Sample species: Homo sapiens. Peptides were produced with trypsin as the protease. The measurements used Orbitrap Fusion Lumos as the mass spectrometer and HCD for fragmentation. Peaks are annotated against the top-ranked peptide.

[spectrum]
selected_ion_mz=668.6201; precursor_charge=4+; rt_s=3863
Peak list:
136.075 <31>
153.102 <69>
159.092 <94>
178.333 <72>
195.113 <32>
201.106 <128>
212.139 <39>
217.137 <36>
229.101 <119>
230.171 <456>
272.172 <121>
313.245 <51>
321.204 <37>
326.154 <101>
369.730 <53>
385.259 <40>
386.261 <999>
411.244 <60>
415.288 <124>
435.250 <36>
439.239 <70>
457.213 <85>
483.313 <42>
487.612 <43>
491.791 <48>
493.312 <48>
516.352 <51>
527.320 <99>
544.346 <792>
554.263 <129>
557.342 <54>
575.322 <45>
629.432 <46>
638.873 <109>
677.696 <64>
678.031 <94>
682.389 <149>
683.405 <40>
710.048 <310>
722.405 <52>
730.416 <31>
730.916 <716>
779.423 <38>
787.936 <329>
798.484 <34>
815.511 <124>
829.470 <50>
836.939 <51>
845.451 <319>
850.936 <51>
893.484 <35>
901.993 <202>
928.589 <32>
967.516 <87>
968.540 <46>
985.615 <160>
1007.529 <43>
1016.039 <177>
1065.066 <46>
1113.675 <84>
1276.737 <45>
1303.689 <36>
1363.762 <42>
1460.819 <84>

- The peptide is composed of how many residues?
  Length: 18 residues.

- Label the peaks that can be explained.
  272.17 y2 | 629.43 y3 | 815.51 y4 | 928.59 y5 | 985.62 y6 | 493.31 y6(2+) | 1113.68 y7 | 557.34 y7(2+) | 1276.74 y8 | 638.87 y8(2+) | 1363.76 y9 | 682.39 y9(2+) | 1460.82 y10 | 730.92 y10(2+) | 487.61 y10(3+) | 787.94 y11(2+) | 845.45 y12(2+) | 901.99 y13(2+) | 967.52 y14(2+) | 1016.04 y15(2+) | 677.70 y15(3+) | 710.05 y16(3+) | 544.35 b2 | 321.20 b3(2+) | 369.73 b4(2+) | 435.25 b5(2+) | 491.79 b6(2+) | 798.48 y4-NH3 | 722.41 y10-NH3(2+) | 779.42 y11-NH3(2+) | 836.94 y12-NH3(2+) | 893.48 y13-NH3(2+) | 1007.53 y15-NH3(2+) | 527.32 b2-NH3 | 516.35 a2 | 195.11 internal-PP | 201.11 internal-PM-CO | 229.10 internal-PM | 326.15 internal-PPM | 439.24 internal-PPMI | 457.21 internal-PMID | 554.26 internal-PPMID | 136.08 immonium Y | 159.09 immonium W | 230.17 cleaved tag | 678.03 y15(3+)+i

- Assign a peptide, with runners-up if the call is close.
  #1 WK[TMT6plex]PPMIDNPSYQGIWK[TMT6plex]PR - very strong, 99%

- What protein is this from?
  Calnexin (CANX, P27824), residues 383 to 400.

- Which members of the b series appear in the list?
  b2, b3, b4, b5 and b6.

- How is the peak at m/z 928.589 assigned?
  m/z 928.589 corresponds to y5, i.e. the last 5 residues (IWKPR), charge 1+.

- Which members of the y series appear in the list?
  y2, y3, y4, y5, y6, y7, y8, y9, y10, y11, y12, y13, y14, y15 and y16.